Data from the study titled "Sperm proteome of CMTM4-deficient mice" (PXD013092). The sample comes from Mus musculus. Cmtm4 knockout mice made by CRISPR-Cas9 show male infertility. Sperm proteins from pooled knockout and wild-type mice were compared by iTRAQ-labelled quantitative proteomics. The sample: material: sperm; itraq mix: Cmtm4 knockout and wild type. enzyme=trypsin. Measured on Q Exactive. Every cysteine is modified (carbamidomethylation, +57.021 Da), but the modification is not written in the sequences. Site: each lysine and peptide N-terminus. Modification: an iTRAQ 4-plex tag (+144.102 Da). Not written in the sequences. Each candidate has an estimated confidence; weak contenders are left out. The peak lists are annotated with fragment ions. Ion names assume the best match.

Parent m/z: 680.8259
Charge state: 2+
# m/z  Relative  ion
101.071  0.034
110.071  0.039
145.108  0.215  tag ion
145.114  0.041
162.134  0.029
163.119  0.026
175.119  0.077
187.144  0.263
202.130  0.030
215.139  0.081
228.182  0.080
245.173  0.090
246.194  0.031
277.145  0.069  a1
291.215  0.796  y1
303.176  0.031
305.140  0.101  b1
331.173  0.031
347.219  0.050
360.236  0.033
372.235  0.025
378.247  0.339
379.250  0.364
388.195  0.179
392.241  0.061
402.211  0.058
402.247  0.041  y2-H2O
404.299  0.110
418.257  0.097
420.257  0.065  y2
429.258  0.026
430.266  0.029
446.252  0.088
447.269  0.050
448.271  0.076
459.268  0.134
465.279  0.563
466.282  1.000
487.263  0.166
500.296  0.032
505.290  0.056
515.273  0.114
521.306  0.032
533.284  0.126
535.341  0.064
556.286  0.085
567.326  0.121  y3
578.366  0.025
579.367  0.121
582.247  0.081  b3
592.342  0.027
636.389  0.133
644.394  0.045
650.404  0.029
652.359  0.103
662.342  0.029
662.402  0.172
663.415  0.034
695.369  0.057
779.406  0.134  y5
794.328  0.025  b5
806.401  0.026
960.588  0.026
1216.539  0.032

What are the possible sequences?
1) CYNPDFEK 0.98